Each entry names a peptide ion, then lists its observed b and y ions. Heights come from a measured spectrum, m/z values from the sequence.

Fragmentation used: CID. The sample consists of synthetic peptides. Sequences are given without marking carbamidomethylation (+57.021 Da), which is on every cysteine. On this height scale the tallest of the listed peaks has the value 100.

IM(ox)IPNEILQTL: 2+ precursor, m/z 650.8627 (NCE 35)
233.15 = 12 (y2)
261.13 = 10 (b2)
361.21 = 9 (y3)
374.21 = 31 (b3)
471.26 = 6 (b4)
474.29 = 25 (y4)
585.31 = 100 (b5)
587.38 = 14 (y5)
714.35 = 19 (b6)
716.42 = 2 (y6)
827.43 = 41 (b7)
830.46 = 1 (y7)
927.51 = 43 (y8)
940.52 = 23 (b8)
1040.60 = 1 (y9)
1068.58 = 22 (b9)
1169.62 = 2 (b10)
1187.63 = 1 (y10)

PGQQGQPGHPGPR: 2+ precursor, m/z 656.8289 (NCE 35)
272.17 = 2 (y2)
283.14 = 10 (b3)
329.19 = 4 (y3)
359.19 = 1 (y7^2)
411.20 = 9 (b4)
423.22 = 1 (y8^2)
426.25 = 72 (y4)
451.73 = 1 (y9^2)
468.22 = 3 (b5)
515.76 = 1 (y10^2)
563.30 = 8 (y5)
596.28 = 26 (b6)
608.30 = 11 (y12^2)
620.33 = 4 (y6)
693.33 = 1 (b7)
717.38 = 100 (y7)
750.35 = 3 (b8)
845.44 = 6 (y8)
887.41 = 61 (b9)
902.46 = 19 (y9)
984.46 = 4 (b10)
1030.52 = 9 (y10)
1041.49 = 1 (b11)
1138.54 = 1 (b12)
1158.58 = 1 (y11)
1215.60 = 1 (y12)

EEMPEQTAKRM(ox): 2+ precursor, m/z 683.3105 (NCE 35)
259.09 = 11 (b2)
322.15 = 8 (y2)
375.70 = 3 (y6^2)
390.13 = 3 (b3)
440.22 = 2 (y7^2)
450.25 = 6 (y3)
487.19 = 1 (b4)
488.75 = 100 (y8^2)
521.29 = 11 (y4)
522.74 = 5 (b9^2)
554.27 = 94 (y9^2)
600.79 = 17 (b10^2)
616.23 = 2 (b5)
618.79 = 12 (y10^2)
622.33 = 14 (y5)
744.29 = 1 (b6)
750.39 = 13 (y6)
845.33 = 1 (b7)
879.44 = 4 (y7)
916.37 = 2 (b8)
976.49 = 40 (y8)
1044.47 = 1 (b9)
1107.53 = 3 (y9)
1200.57 = 2 (b10)
1236.57 = 1 (y10)

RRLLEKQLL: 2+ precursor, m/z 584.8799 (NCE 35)
245.19 = 4 (y2)
251.17 = 1 (y4^2)
270.19 = 2 (b4^2)
313.21 = 8 (b2)
334.71 = 4 (b5^2)
372.24 = 1 (y6^2)
373.24 = 6 (y3)
398.76 = 27 (b6^2)
426.29 = 8 (b3)
462.79 = 14 (b7^2)
501.34 = 26 (y4)
506.83 = 3 (y8^2)
519.33 = 100 (b8^2)
539.38 = 17 (b4)
630.38 = 2 (y5)
668.42 = 24 (b5)
743.47 = 2 (y6)
796.52 = 6 (b6)
856.55 = 4 (y7)
924.57 = 1 (b7)
1012.65 = 2 (y8)
1037.66 = 1 (b8)

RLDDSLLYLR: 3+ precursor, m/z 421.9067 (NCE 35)
135.60 = 1 (b2^2)
175.12 = 3 (y1)
193.11 = 1 (b3^2)
226.14 = 7 (y3^2)
250.63 = 1 (b4^2)
270.19 = 1 (b2)
282.68 = 47 (y4^2)
288.20 = 18 (y2)
294.14 = 4 (b5^2)
339.22 = 7 (y5^2)
350.68 = 17 (b6^2)
382.74 = 1 (y6^2)
385.22 = 2 (b3)
407.23 = 63 (b7^2)
440.25 = 2 (y7^2)
451.27 = 100 (y3)
488.76 = 13 (b8^2)
500.25 = 2 (b4)
545.30 = 4 (b9^2)
554.31 = 1 (y9^2)
564.35 = 63 (y4)
587.28 = 29 (b5)
677.43 = 2 (y5)
700.36 = 66 (b6)
764.47 = 1 (y6)
813.45 = 6 (b7)
879.49 = 1 (y7)
976.51 = 1 (b8)

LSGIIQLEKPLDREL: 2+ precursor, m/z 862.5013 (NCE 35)
258.14 = 2 (b3)
371.23 = 9 (b4)
417.25 = 31 (y3)
484.31 = 7 (b5)
491.80 = 1 (b9^2)
500.28 = 2 (y8^2)
532.27 = 5 (y4)
540.33 = 1 (b10^2)
556.82 = 1 (y9^2)
612.37 = 18 (b6)
620.85 = 6 (y10^2)
645.36 = 3 (y5)
654.38 = 2 (b12^2)
677.39 = 25 (y11^2)
725.46 = 9 (b7)
732.43 = 9 (b13^2)
733.93 = 4 (y12^2)
742.41 = 100 (y6)
762.44 = 23 (y13^2)
796.95 = 13 (b14^2)
805.96 = 33 (y14^2)
854.50 = 4 (b8)
870.50 = 41 (y7)
982.59 = 11 (b9)
999.55 = 43 (y8)
1079.65 = 1 (b10)
1112.63 = 35 (y9)
1192.73 = 3 (b11)
1240.69 = 26 (y10)
1307.76 = 28 (b12)
1353.77 = 17 (y11)
1463.86 = 1 (b13)
1466.86 = 1 (y12)
1523.88 = 1 (y13)
1610.91 = 1 (y14)

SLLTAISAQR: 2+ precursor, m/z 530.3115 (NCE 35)
175.12 = 6 (y1)
201.12 = 22 (b2)
303.18 = 18 (y2)
314.21 = 24 (b3)
323.19 = 1 (y6^2)
373.71 = 2 (y7^2)
374.21 = 44 (y3)
415.26 = 26 (b4)
430.25 = 48 (y8^2)
461.25 = 100 (y4)
486.29 = 48 (b5)
574.33 = 92 (y5)
599.38 = 64 (b6)
645.37 = 48 (y6)
686.41 = 31 (b7)
746.42 = 79 (y7)
757.45 = 9 (b8)
859.50 = 41 (y8)
885.50 = 12 (b9)

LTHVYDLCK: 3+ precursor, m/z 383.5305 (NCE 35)
147.11 = 2 (y1)
154.08 = 1 (y2^2)
176.60 = 1 (b3^2)
210.62 = 2 (y3^2)
215.14 = 2 (b2)
226.14 = 1 (b4^2)
268.13 = 2 (y4^2)
307.14 = 12 (y2)
307.67 = 12 (b5^2)
349.66 = 9 (y5^2)
352.20 = 10 (b3)
365.18 = 19 (b6^2)
399.20 = 3 (y6^2)
420.23 = 20 (y3)
451.27 = 5 (b4)
467.73 = 18 (y7^2)
518.25 = 100 (y8^2)
535.25 = 34 (y4)
614.33 = 2 (b5)
698.32 = 10 (y5)
729.36 = 3 (b6)
797.39 = 7 (y6)
842.44 = 1 (b7)
934.45 = 1 (y7)

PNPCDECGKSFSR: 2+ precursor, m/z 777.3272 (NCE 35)
262.15 = 1 (y2)
309.16 = 1 (b3)
341.19 = 1 (y6^2)
409.22 = 1 (y3)
421.20 = 1 (y7^2)
469.19 = 1 (b4)
496.25 = 6 (y4)
529.71 = 1 (b9^2)
543.24 = 1 (y9^2)
573.22 = 1 (b10^2)
584.21 = 4 (b5)
623.25 = 2 (y10^2)
624.35 = 2 (y5)
646.76 = 1 (b11^2)
671.78 = 100 (y11^2)
681.37 = 3 (y6)
690.27 = 1 (b12^2)
713.26 = 2 (b6)
728.80 = 11 (y12^2)
841.40 = 4 (y7)
873.29 = 1 (b7)
930.31 = 1 (b8)
970.44 = 10 (y8)
1058.40 = 3 (b9)
1085.47 = 4 (y9)
1145.44 = 1 (b10)
1245.50 = 1 (y10)
1292.50 = 1 (b11)
1342.55 = 12 (y11)
1379.54 = 1 (b12)
1456.59 = 1 (y12)

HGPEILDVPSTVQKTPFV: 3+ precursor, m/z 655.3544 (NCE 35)
195.09 = 1 (b2)
211.10 = 1 (b4^2)
265.15 = 2 (y2)
292.14 = 1 (b3)
296.18 = 1 (y5^2)
324.18 = 1 (b6^2)
360.21 = 1 (y6^2)
362.21 = 20 (y3)
381.69 = 1 (b7^2)
409.74 = 2 (y7^2)
421.18 = 1 (b4)
431.23 = 5 (b8^2)
460.27 = 1 (y8^2)
463.26 = 3 (y4)
479.75 = 2 (b9^2)
523.27 = 2 (b10^2)
534.27 = 3 (b5)
552.31 = 26 (y10^2)
573.79 = 7 (b11^2)
591.35 = 9 (y5)
601.84 = 4 (y11^2)
623.33 = 6 (b12^2)
647.35 = 3 (b6)
687.36 = 5 (b13^2)
719.41 = 20 (y6)
751.40 = 7 (b14^2)
762.38 = 7 (b7)
772.44 = 1 (y14^2)
801.93 = 100 (b15^2)
818.48 = 4 (y7)
850.45 = 1 (b16^2)
861.45 = 24 (b8)
885.49 = 1 (y16^2)
914.00 = 1 (y17^2)
919.52 = 1 (y8)
923.99 = 30 (b17^2)
958.50 = 1 (b9)
1006.56 = 1 (y9)
1045.53 = 1 (b10)
1103.61 = 3 (y10)
1146.58 = 1 (b11)
1202.68 = 1 (y11)
1245.65 = 1 (b12)
1317.70 = 1 (y12)
1373.71 = 1 (b13)
1501.80 = 1 (b14)

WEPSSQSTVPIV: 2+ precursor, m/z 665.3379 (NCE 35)
231.17 = 1 (y2)
316.13 = 2 (b2)
328.22 = 60 (y3)
413.18 = 1 (b3)
427.29 = 7 (y4)
500.21 = 3 (b4)
528.34 = 2 (y5)
587.25 = 3 (b5)
615.37 = 29 (y6)
715.30 = 29 (b6)
743.43 = 3 (y7)
802.34 = 2 (b7)
830.46 = 2 (y8)
903.38 = 8 (b8)
917.49 = 1 (y9)
1002.45 = 100 (b9)
1014.55 = 2 (y10)
1099.51 = 1 (b10)
1143.59 = 1 (y11)
1212.59 = 3 (b11)

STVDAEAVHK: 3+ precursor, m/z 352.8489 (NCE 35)
147.11 = 3 (y1)
189.09 = 17 (b2)
192.12 = 1 (y3^2)
227.64 = 8 (y4^2)
284.17 = 2 (y2)
292.16 = 1 (y5^2)
327.68 = 14 (y6^2)
383.24 = 3 (y3)
385.20 = 15 (y7^2)
403.18 = 3 (b4)
434.73 = 100 (y8^2)
454.28 = 4 (y4)
474.22 = 1 (b5)
485.25 = 9 (y9^2)
583.32 = 1 (y5)
603.26 = 1 (b6)
654.36 = 1 (y6)
674.30 = 1 (b7)
769.38 = 1 (y7)
773.37 = 1 (b8)

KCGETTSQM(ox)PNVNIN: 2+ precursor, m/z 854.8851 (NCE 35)
246.14 = 1 (y2)
289.13 = 1 (b2)
346.15 = 1 (b3)
360.19 = 4 (y3)
459.26 = 1 (y4)
475.20 = 3 (b4)
520.21 = 1 (b9^2)
573.30 = 1 (y5)
576.24 = 3 (b5)
625.76 = 2 (b11^2)
670.35 = 36 (y6)
675.29 = 6 (b12^2)
677.29 = 10 (b6)
732.32 = 11 (b13^2)
764.32 = 6 (b7)
788.86 = 100 (b14^2)
817.39 = 13 (y7)
892.38 = 18 (b8)
945.45 = 3 (y8)
1032.48 = 6 (y9)
1039.42 = 58 (b9)
1133.53 = 3 (y10)
1136.47 = 1 (b10)
1234.57 = 3 (y11)
1250.51 = 4 (b11)
1349.58 = 23 (b12)
1363.62 = 1 (y12)
1420.64 = 1 (y13)
1463.63 = 3 (b13)
1576.71 = 1 (b14)
1580.67 = 1 (y14)

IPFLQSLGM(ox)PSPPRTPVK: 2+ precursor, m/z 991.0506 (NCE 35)
343.23 = 12 (y3)
358.21 = 15 (b3)
444.28 = 8 (y4)
471.30 = 6 (b4)
489.79 = 2 (y9^2)
563.31 = 1 (y10^2)
599.36 = 16 (b5)
600.38 = 8 (y5)
648.36 = 5 (y12^2)
686.39 = 11 (b6)
697.44 = 13 (y6)
755.91 = 8 (y14^2)
769.41 = 6 (b14^2)
794.49 = 72 (y7)
799.47 = 10 (b7)
812.45 = 15 (y15^2)
819.94 = 12 (b15^2)
856.49 = 16 (b8)
868.46 = 12 (b16^2)
881.52 = 8 (y8)
885.98 = 45 (y16^2)
918.00 = 55 (b17^2)
978.57 = 100 (y9)
1003.53 = 15 (b9)
1100.58 = 3 (b10)
1125.61 = 12 (y10)
1182.63 = 38 (y11)
1187.61 = 19 (b11)
1284.67 = 4 (b12)
1295.71 = 12 (y12)
1381.72 = 1 (b13)
1382.75 = 21 (y13)
1510.80 = 10 (y14)
1537.82 = 6 (b14)
1623.89 = 3 (y15)
1638.87 = 14 (b15)
1770.96 = 3 (y16)
1834.99 = 2 (b17)